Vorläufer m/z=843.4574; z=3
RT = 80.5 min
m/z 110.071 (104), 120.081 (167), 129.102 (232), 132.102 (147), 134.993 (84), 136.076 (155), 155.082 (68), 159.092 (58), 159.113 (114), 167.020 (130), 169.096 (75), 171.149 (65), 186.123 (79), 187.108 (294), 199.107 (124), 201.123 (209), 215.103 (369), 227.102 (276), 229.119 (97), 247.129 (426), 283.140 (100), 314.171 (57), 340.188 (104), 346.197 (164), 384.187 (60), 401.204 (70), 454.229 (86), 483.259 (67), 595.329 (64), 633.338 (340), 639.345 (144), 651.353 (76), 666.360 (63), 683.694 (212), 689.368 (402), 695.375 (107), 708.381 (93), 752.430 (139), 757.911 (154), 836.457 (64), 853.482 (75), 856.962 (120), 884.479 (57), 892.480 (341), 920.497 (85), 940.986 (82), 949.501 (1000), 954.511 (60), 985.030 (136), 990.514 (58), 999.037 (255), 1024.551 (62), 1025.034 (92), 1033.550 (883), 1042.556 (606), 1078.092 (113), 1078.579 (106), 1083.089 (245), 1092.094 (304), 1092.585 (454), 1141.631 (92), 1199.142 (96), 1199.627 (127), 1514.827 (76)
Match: PELNGKLTGMAFRVPTANVSVVDL
Confidence in the match: 0.99
Modifications: none
Formula: C112H186N30O34S
Calculated mass: 2527.3468 Da
Error: +1.4 ppm
Backbone bonds with an ion: 16 of 23
Protein: Glyceraldehyde-3-phosphate dehydrogenase (GAPDH, P04406)
Species: Homo sapiens
Order not fixed by the main ion series: P1-E2, G5-K6, G9-R13, P15-T16
Interpreted peaks: y1 (132.102), y2 (247.129), y3 (346.197), b2 (227.102), b3 (340.188), b4 (454.229), b6 (639.345), b7 (752.430), b8 (853.482), b13++ (708.381), b14 (1514.827), b14++ (757.911), b16++ (856.962), b17++ (892.480), b18++ (949.501), b19++ (999.037), b20++ (1042.556), b21++ (1092.094), b22++ (1141.631), b23++ (1199.142), y2-H2O (229.119), b8-NH3 (836.457), b18-NH3++ (940.986), b19-NH3++ (990.514), b20-H2O++ (1033.550), b21-H2O++ (1083.089), a2 (199.107), VS-CO internal (159.113), VS-H2O internal (169.096), GK internal (186.123), VS internal (187.108), VD internal (215.103), VVD internal (314.171), PTAN internal (384.187), SVVD internal (401.204), PTANV internal (483.259), imm F (120.081)

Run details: Species in the dataset: Escherichia coli and Homo sapiens. Recorded for this sample: strain: A549; material: cells. Protease digestion: not performed. Run on Orbitrap Exploris 480, fragmented with HCD.